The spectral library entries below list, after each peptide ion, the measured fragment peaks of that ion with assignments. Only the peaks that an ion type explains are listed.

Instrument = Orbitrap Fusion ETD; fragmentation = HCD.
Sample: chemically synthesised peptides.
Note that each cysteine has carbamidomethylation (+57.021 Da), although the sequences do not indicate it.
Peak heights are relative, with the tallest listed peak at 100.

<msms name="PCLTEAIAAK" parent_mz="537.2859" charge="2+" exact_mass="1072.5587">
<mz>129.102 130.086 133.043 147.113 200.139 201.123 218.149 230.095 246.127 256.164 258.090 274.120 289.187 302.132 371.173 402.270 415.217 472.225 473.306 488.759 528.286 601.266 602.354 654.294 672.301 703.396 785.383 816.481 856.419 959.490 976.514</mz>
<intensity>25 9 3 30 3 7 23 46 7 3 88 6 29 3 21 8 9 7 14 14 19 7 13 6 27 58 11 100 7 7 89</intensity>
<assignment>"y1-H2O" "y1-NH3" "C(cam) immonium" "y1" "y2-H2O" "y2-NH3" "y2" "a2" "int CL-CO" "int AIA" "b2" "int CL" "y3" "int TEA" "b3" "y4" "int LTEA" "b4" "y5" "y9 2+" "precursor-H2O 2+" "b5" "y6" "b6-H2O" "b6" "y7" "b7" "y8" "b8" "y9-NH3" "y9"</assignment>
</msms>
Estimated probability: 99%

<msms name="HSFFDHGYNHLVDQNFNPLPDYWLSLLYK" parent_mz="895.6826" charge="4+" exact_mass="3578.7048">
<mz>110.071 120.080 136.075 147.113 159.092 183.149 201.124 211.144 213.086 225.098 325.186 376.153 566.592 604.599 621.754 622.265 623.382 634.258 649.344 675.318 678.299 691.630 691.974 718.824 727.831 728.343 736.462 785.348 849.378 897.392 906.396 922.549 979.936 980.433 980.921 1028.446 1036.954 1037.452 1085.592 1200.627 1297.680 1507.796</mz>
<intensity>17 44 8 6 8 26 13 7 14 13 6 7 13 34 8 7 5 6 22 6 19 35 23 6 16 15 7 20 21 14 55 6 21 34 6 17 72 100 16 6 97 7</intensity>
<assignment>"H immonium" "F immonium" "Y immonium" "y1" "W immonium" "int PL-CO" "int LS" "int PL" "int PD" "b2" "int NPL" "int PDY" "b14 3+" "b15 3+" "b10 2+" "b10 2+ 13C" "y5" "b5" "y10 2+" "int PDYWL" "b11 2+" "b17 3+" "b17 3+ 13C" "b12-H2O 2+" "b12 2+" "b12 2+ 13C" "y6" "b13 2+" "b14 2+" "b15-H2O 2+" "b15 2+" "y7" "b16 2+" "b16 2+ 13C" "b16 2+ 13C2" "b17-NH3 2+" "b17 2+" "b17 2+ 13C" "y8" "y9" "y10" "y12"</assignment>
</msms>
Estimated probability: 99%

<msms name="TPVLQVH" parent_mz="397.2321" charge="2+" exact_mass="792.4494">
<mz>101.071 110.071 156.076 169.133 171.113 181.096 185.165 197.128 199.108 213.159 228.134 242.150 255.145 280.166 298.176 310.213 341.217 346.707 365.193 366.176 383.203 411.259 438.269 440.285 496.287 537.338 595.356 692.407</mz>
<intensity>5 35 73 40 34 2 5 21 19 3 2 11 38 2 8 5 24 100 7 11 10 2 12 3 70 8 48 11</intensity>
<assignment>"Q immonium" "H immonium" "y1" "int PV-CO" "a2" "b2-H2O" "int VL-CO" "int PV" "b2" "int VL" "int QV" "int LQ" "y2" "b3-H2O" "b3" "int PVL" "int VLQ" "y6 2+" "y3-H2O" "y3-NH3" "y3" "b4" "int PVLQ" "int VLQV" "y4" "int PVLQV" "y5" "y6"</assignment>
</msms>
Estimated probability: 99%

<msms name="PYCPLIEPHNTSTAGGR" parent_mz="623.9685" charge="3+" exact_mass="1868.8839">
<mz>110.071 133.043 136.075 183.149 211.144 233.128 261.123 324.227 371.174 393.160 421.152 450.718 453.273 484.254 499.244 537.258 548.282 554.267 554.761 563.767 620.305 631.299 649.325 676.846 716.371 725.373 763.368 796.388 796.873 805.387 873.409 886.919 900.425 997.480 1126.515 1239.596</mz>
<intensity>28 7 18 13 22 58 41 6 19 8 50 19 13 7 54 7 16 5 17 8 8 5 14 15 5 100 29 7 6 62 6 15 5 80 31 7</intensity>
<assignment>"H immonium" "C(cam) immonium" "Y immonium" "int PL-CO" "int PL" "a2" "b2" "int PLI" "int CPL" "a3" "b3" "y9 2+" "int PLIE" "int CPLI" "y10 2+" "y15 3+" "y6" "b9 2+" "y11-H2O 2+" "y11 2+" "y12 2+" "b5" "y7" "y13 2+" "y14-H2O 2+" "y14 2+" "y8" "y15-H2O 2+" "y15-NH3 2+" "y15 2+" "b7" "y16 2+" "y9" "y10" "y11" "y12"</assignment>
</msms>
Estimated probability: 99%

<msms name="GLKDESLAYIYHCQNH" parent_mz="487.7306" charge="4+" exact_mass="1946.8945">
<mz>110.071 136.076 143.118 156.076 157.133 171.113 173.128 185.129 201.123 207.112 235.106 244.131 348.138 348.191 429.667 460.202 541.186 543.275 558.213 559.224 567.743 603.254 612.296 630.307 695.266 743.392 858.329</mz>
<intensity>64 100 40 40 17 24 8 20 22 45 34 16 26 20 58 9 9 9 38 9 72 75 38 62 42 24 61</intensity>
<assignment>"H immonium" "Y immonium" "a2" "y1" "int LA-CO" "b2" "int SL-CO" "int LA" "int SL" "int AY-CO" "int AY" "int KD" "y5 2+" "int LAY" "y6 2+" "int KDES" "y4-NH3" "b5" "y4" "y8-NH3 2+" "y8 2+" "y9 2+" "b6-H2O" "b6" "y5" "b7" "y6"</assignment>
</msms>
Estimated probability: 99%